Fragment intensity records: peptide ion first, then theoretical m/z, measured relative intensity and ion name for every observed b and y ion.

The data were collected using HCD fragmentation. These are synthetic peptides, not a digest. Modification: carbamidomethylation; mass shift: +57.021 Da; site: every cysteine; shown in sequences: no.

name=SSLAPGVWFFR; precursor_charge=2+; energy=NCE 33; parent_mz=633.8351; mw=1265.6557
#Mass	Intensity (%)	ion
175.071	6.5	b2
175.119	4.4	y1
288.155	30.8	b3
322.187	2.3	y2
359.193	8.9	b4
377.705	0.1	y5^2+
454.742	30.9	y7^2+
456.245	0.2	b5
469.256	4.9	y3
490.261	2.8	y8^2+
612.335	0.3	b7
655.335	14.0	y4
754.404	3.7	y5
811.425	12.5	y6
908.478	100.0	y7
979.515	13.2	y8
1092.599	2.3	y9
$$$$

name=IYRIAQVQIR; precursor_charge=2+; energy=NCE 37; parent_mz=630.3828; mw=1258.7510
#Mass	Intensity (%)	ion
175.119	86.0	y1
277.155	22.4	b2
288.203	10.9	y2
373.221	12.9	b6^2+
422.756	5.9	b7^2+
433.256	32.8	b3
486.785	3.9	b8^2+
492.309	22.6	y8^2+
515.330	17.3	y4
546.340	5.1	b4
573.841	19.1	y9^2+
617.377	15.0	b5
643.389	27.1	y5
714.426	98.0	y6
745.436	56.3	b6
827.510	100.0	y7
844.504	38.3	b7
972.562	47.7	b8
983.611	1.4	y8
1085.647	10.2	b9
$$$$

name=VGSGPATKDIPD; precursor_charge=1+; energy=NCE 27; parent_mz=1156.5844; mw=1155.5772
#Mass	Intensity (%)	ion
231.098	0.7	y2
469.241	1.3	b6
570.288	4.2	b7
587.304	4.9	y5
688.351	2.6	y6
698.383	7.9	b8
813.410	25.2	b9
856.441	1.2	y8
913.463	2.3	y9
926.494	100.0	b10
1000.495	1.4	y10
1023.547	2.9	b11
$$$$

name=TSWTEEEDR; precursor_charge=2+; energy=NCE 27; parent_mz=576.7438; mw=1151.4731
#Mass	Intensity (%)	ion
175.119	7.0	y1
189.087	31.2	b2
290.146	7.5	y2
375.166	6.3	b3
419.188	7.8	y3
476.214	4.3	b4
482.704	44.8	y7^2+
526.220	3.4	y8^2+
548.231	22.1	y4
605.257	0.7	b5
677.274	46.4	y5
734.299	2.1	b6
778.321	100.0	y6
964.401	54.0	y7
1051.433	6.9	y8
$$$$

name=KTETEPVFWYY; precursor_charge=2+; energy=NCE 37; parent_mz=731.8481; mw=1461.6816
#Mass	Intensity (%)	ion
182.081	63.3	y1
230.150	7.3	b2
343.671	4.2	b6^2+
345.145	85.1	y2
359.193	14.7	b3
460.240	8.0	b4
589.283	75.9	b5
641.311	2.4	b10^2+
686.336	15.5	b6
785.404	78.1	b7
932.472	100.0	b8
1118.552	26.7	b9
$$$$

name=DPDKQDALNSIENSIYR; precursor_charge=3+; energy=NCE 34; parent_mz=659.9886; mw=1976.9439
#Mass	Intensity (%)	ion
175.119	15.1	y1
213.087	5.1	b2
292.637	1.2	b5^2+
328.114	5.5	b3
338.182	16.5	y2
350.151	3.0	b6^2+
385.669	5.3	b7^2+
391.196	1.3	y6^2+
442.211	6.3	b8^2+
447.738	0.8	y7^2+
451.266	7.3	y3
456.209	4.2	b4
499.233	4.8	b9^2+
538.298	16.4	y4
542.749	5.6	b10^2+
584.267	7.7	b5
652.341	46.9	y5
699.294	8.2	b6
764.350	13.7	b14^2+
770.332	28.6	b7
781.384	100.0	y6
883.416	16.7	b8
894.468	24.5	y7
981.500	22.2	y8
997.458	2.7	b9
1084.491	5.0	b10
1095.543	17.9	y9
1197.575	0.8	b11
1208.627	1.2	y10
$$$$

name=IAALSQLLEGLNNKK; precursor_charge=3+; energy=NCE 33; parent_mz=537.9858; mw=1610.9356
#Mass	Intensity (%)	ion
147.113	53.3	y1
185.128	100.0	b2
256.166	45.1	b3
275.208	15.4	y2
389.251	6.6	y3
401.725	5.4	y7^2+
503.294	17.6	y4
514.809	6.6	y9^2+
578.838	15.6	y10^2+
584.340	18.6	b6
616.378	6.6	y5
622.354	65.9	y11^2+
673.399	46.1	y6
678.896	30.2	y12^2+
697.424	7.2	b7
714.414	83.3	y13^2+
749.933	79.9	y14^2+
802.442	50.3	y7
915.526	39.5	y8
1028.610	21.0	y9
1243.700	9.0	y11
$$$$

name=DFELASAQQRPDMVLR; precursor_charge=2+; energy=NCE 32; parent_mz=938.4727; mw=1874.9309
#Mass	Intensity (%)	ion
175.119	54.0	y1
263.103	22.1	b2
288.203	4.8	y2
387.271	5.3	y3
392.145	36.4	b3
505.229	9.8	b4
518.312	88.4	y4
576.266	23.9	b5
650.843	3.0	y11^2+
663.298	3.6	b6
730.392	22.9	y6
734.336	3.9	b7
742.904	33.3	y13^2+
880.959	100.0	y15^2+
1146.554	10.9	b10
1243.607	4.0	b11
1300.679	3.9	y11
1358.634	50.6	b12
1588.742	4.4	b14
1701.827	14.2	b15
$$$$

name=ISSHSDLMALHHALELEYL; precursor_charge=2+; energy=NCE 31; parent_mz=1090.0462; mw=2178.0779
#Mass	Intensity (%)	ion
132.102	2.2	y1
295.165	10.8	y2
425.214	12.3	b4
512.246	8.8	b5
596.793	5.9	b11^2+
627.273	23.8	b6
665.322	20.9	b12^2+
700.841	49.6	b13^2+
740.357	18.2	b7
757.383	33.7	b14^2+
821.904	100.0	b15^2+
871.398	15.5	b8
877.943	1.4	y15^2+
878.446	34.5	b16^2+
942.435	24.8	b9
942.967	87.5	b17^2+
946.472	3.0	y16^2+
987.515	12.2	y8
989.988	2.7	y17^2+
1024.499	22.2	b18^2+
1033.504	5.8	y18^2+
1055.519	19.5	b10
1124.573	12.9	y9
1192.578	18.8	b11
1237.658	4.7	y10
1308.695	10.5	y11
1329.637	8.9	b12
1400.674	9.4	b13
1439.735	8.2	y12
1513.758	6.5	b14
1552.819	3.9	y13
1642.801	5.8	b15
1667.846	5.5	y14
1754.878	11.7	y15
1884.927	1.8	b17
$$$$

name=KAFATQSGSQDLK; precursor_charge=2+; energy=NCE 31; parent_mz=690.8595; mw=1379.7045
#Mass	Intensity (%)	ion
147.113	53.2	y1
200.139	39.8	b2
260.197	100.0	y2
347.208	18.5	b3
418.245	39.6	b4
561.265	18.4	b11^2+
647.336	44.9	y6
647.351	44.9	b6
734.368	54.9	y7
862.427	28.4	y8
963.474	70.9	y9
1006.495	21.2	b10
1034.511	65.2	y10
1121.522	72.5	b11
1181.580	58.0	y11
1234.606	19.8	b12
1252.617	59.5	y12
$$$$

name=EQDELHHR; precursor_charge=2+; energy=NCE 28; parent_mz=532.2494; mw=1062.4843
#Mass	Intensity (%)	ion
258.108	7.8	b2
346.185	100.0	y5^2+
373.135	5.0	b3
403.699	7.5	y6^2+
691.363	31.5	y5
806.390	9.7	y6
$$$$